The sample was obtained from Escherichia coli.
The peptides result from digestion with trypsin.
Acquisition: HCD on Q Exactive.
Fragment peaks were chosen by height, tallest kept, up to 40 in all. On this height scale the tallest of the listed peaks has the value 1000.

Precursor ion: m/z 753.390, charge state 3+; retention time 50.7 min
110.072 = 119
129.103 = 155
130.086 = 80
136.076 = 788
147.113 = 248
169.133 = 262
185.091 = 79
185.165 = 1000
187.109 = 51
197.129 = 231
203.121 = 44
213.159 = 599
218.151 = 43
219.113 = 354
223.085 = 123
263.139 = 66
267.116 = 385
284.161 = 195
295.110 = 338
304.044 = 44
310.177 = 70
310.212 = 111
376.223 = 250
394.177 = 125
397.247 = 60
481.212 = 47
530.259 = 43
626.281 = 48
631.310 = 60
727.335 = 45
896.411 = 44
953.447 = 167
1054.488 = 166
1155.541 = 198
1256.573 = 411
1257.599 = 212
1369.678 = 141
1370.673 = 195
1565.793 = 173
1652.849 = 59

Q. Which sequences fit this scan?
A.
1. LVYMVSPVLTTTGHQTGYYK (confident)

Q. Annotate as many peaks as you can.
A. 147.113 y(1); 310.177 y(2); 530.259 y(4); 631.310 y(5); 896.411 y(7); 953.447 y(8); 1054.488 y(9); 1155.541 y(10); 1256.573 y(11); 1369.678 y(12); 1565.793 y(14); 213.159 b(2); 376.223 b(3); 129.103 y(1)-H2O; 130.086 y(1)-NH3; 185.165 a(2); 169.133 internal-PV-CO; 185.091 internal-SP; 187.109 internal-VS; 197.129 internal-PV; 263.139 internal-VY; 267.116 internal-YM-CO; 284.161 internal-VSP; 295.110 internal-YM; 310.212 internal-PVL; 394.177 internal-VYM; 397.247 internal-SPVL; 481.212 internal-YMVS; 110.072 imm H; 136.076 imm Y; 1370.673 y(12) isotope

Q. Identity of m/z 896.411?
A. Ion: y(7). m/z: 896.411. Corresponds to the last 7 residues (HQTGYYK), charge 1+.

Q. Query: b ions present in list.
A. b2 and b3.

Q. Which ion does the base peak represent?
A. The signal at m/z 185.165 corresponds to a(2), namely the first 2 residues (LV), charge 1+, minus CO.

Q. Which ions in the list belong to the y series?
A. y1, y2, y4, y5, y7, y8, y9, y10, y11, y12 and y14.